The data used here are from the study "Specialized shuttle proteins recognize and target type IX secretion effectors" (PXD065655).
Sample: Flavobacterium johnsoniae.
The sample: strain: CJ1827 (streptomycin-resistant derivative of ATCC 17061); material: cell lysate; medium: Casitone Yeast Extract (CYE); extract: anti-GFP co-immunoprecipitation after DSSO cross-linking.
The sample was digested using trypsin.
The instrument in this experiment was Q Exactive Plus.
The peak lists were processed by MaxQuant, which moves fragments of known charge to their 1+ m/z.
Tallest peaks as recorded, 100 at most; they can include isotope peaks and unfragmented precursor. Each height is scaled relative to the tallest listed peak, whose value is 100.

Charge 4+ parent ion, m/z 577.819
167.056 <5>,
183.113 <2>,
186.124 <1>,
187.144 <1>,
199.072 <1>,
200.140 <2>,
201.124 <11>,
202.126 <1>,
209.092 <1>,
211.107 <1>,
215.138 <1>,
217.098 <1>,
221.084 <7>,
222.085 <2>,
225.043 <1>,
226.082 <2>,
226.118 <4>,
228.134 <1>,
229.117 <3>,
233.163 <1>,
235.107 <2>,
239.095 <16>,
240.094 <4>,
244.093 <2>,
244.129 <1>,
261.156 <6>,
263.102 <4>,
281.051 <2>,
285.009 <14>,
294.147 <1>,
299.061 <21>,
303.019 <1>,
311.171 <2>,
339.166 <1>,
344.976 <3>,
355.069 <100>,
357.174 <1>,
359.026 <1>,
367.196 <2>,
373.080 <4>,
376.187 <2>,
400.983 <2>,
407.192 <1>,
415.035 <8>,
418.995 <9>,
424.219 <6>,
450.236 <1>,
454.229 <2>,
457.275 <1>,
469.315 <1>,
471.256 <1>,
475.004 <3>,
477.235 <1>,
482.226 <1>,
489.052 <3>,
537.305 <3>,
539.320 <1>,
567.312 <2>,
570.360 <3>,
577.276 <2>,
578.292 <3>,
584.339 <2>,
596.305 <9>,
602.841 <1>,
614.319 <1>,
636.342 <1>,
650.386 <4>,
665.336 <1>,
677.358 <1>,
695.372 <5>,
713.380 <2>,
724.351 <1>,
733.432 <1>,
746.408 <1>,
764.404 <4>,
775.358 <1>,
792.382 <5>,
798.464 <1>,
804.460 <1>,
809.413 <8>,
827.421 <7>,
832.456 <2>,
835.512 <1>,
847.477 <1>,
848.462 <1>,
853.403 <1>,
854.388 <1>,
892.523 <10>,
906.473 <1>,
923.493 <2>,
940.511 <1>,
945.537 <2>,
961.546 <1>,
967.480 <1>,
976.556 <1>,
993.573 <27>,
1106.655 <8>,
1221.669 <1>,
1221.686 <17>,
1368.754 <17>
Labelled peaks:
226.082: b2-18
244.093: b2
244.129: y2-17
261.156: y2
339.166: b3-18
357.174: b3
376.187: IFD internal
407.192: y3-17
424.219: y3
457.275: ITGK[+57.0215] internal
469.315: GK[+57.0215]LI internal
471.256: KEVN internal
477.235: FDIT internal
537.305: y4
596.305: b5-18
614.319: b5
650.386: y5
695.372: b6-18
713.380: b6
809.413: b7-18
827.421: b7
835.512: y6
892.523: y7
923.493: b8-17
940.511: b8
976.556: y16(2+)
993.573: y8
1106.655: y9
1221.686: y10
1368.754: y11
Peptide: ENIKEVNIFDITGK[+57.0215]LIYNK, moderate
Observed mass: 2307.247 Da